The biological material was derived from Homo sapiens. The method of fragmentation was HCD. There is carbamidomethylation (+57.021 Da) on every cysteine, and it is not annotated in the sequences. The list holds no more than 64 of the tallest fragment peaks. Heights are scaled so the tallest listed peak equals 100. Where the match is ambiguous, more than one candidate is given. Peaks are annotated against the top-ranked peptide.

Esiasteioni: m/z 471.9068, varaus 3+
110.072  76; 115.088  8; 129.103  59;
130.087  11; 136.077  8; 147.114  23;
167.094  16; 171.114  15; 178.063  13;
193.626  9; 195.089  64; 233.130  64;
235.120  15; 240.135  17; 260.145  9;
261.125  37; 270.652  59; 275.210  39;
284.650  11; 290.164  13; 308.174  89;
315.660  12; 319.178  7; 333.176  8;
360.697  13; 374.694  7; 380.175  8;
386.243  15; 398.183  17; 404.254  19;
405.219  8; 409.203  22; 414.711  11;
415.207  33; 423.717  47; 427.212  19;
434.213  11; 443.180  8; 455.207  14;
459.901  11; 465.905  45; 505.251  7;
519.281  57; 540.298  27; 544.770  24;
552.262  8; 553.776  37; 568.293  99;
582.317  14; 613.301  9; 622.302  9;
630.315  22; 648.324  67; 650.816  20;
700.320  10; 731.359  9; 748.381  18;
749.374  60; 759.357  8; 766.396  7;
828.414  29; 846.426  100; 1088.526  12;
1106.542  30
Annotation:
  147.11 y1 +K
  275.21 y2 +K
  404.25 y3 +E
  519.28 y4 +D
  260.15 y4²⁺
  648.32 y5 +E
  749.37 y6 +T
  846.43 y7 +P
  423.72 y7²⁺
  505.25 y8²⁺ +Y
  1106.54 y9 +P
  553.78 y9²⁺
  622.30 y10²⁺ +H
  650.82 y11²⁺ +G
  434.21 y11³⁺
  171.11 b2 +IG
  308.17 b3 +H
  568.29 b5 +PY
  284.65 b5²⁺
  333.18 b6²⁺ +P
  766.40 b7 +T
  129.10 y1-H2O
  130.09 y1-NH3
  386.24 y3-H2O
  193.63 y3-H2O²⁺
  630.32 y5-H2O
  315.66 y5-H2O²⁺
  731.36 y6-H2O
  828.41 y7-H2O
  414.71 y7-H2O²⁺
  415.21 y7-NH3²⁺
  1088.53 y9-H2O
  544.77 y9-H2O²⁺
  613.30 y10-H2O²⁺
  290.16 b3-H2O
  748.38 b7-H2O
  374.69 b7-H2O²⁺
  540.30 a5
  465.91 precursor-H2O³⁺
  167.09 internal-GH-CO
  195.09 internal-GH
  233.13 internal-PY-CO
  235.12 internal-HP
  261.13 internal-PY
  398.18 internal-HPY
  443.18 internal-PTED
  455.21 internal-GHPY
  700.32 internal-PTEDEK
  110.07 H immonium
  136.08 Y immonium
ID: IGHPYPTEDEKK
Estimated confidence: confident, 99%
Molecular formula: C63H96N16O21; Theoretical neutral mass: 1412.6936 Da; Share of listed intensity explained: 87%; Bond coverage: 11 of 11; Taxon: Homo sapiens; Order not fixed by the main ion series: none